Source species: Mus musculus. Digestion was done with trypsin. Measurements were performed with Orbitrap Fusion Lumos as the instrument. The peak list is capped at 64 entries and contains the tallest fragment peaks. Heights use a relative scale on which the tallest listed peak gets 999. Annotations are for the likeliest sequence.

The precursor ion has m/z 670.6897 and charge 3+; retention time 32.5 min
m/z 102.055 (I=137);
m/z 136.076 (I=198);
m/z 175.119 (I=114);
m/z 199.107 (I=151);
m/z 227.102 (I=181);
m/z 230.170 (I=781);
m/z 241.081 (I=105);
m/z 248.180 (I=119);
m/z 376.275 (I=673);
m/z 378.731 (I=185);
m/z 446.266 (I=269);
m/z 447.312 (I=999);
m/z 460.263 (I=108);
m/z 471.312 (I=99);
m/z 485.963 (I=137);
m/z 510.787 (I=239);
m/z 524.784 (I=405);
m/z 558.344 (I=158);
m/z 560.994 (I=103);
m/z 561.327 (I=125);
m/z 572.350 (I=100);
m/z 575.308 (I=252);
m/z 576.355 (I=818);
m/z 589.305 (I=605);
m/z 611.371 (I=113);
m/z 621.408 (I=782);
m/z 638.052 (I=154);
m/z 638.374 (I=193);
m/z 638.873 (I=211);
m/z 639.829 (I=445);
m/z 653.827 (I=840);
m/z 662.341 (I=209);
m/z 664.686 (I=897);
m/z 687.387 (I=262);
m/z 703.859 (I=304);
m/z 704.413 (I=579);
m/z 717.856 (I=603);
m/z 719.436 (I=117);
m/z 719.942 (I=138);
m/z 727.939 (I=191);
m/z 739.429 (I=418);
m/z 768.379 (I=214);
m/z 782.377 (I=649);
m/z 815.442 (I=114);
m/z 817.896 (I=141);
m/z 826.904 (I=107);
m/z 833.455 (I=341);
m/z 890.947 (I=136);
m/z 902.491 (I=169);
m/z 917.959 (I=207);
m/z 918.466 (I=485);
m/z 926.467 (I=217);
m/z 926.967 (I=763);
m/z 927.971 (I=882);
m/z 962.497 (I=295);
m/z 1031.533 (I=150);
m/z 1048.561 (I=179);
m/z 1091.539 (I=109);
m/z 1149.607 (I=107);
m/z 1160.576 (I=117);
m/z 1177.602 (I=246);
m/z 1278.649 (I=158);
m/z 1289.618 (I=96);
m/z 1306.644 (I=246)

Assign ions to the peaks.
376.275 -> y1 +K(tmt), 447.312 -> y2 +A, 576.355 -> y3 +E, 704.413 -> y4 +Q, 833.455 -> y5 +E, 962.497 -> y6 +E, 1091.539 -> y7 +E, 378.731 -> b4++, 460.263 -> b5++ +Y, 1048.561 -> b6 +E, 524.784 -> b6++, 1177.602 -> b7 +E, 589.305 -> b7++, 1306.644 -> b8 +E, 653.827 -> b8++, 717.856 -> b9++ +Q, 782.377 -> b10++ +E, 817.896 -> b11++ +A, 558.344 -> y3-H2O, 687.387 -> y4-NH3, 815.442 -> y5-H2O, 611.371 -> b3-NH3, 739.429 -> b4-NH3, 902.491 -> b5-NH3, 1031.533 -> b6-NH3, 1160.576 -> b7-NH3, 1289.618 -> b8-NH3, 1149.607 -> a7, 1278.649 -> a8, 664.686 -> p-H2O+++, 102.055 -> immonium E, 136.076 -> immonium Y, 230.170 -> intact tag

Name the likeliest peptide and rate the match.
(tmt)-LREQYEEEQEAK(tmt) [99%]

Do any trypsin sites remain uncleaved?
Missed cleavages: 1; C-terminal to R2.

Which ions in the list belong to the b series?
b4, b5, b6, b7, b8, b9, b10 and b11.

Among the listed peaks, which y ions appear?
y1, y2, y3, y4, y5, y6 and y7.

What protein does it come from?
Myosin-4 (Myh4, Q5SX39), residues 1347 to 1358 (other genes whose proteins hold it: 1).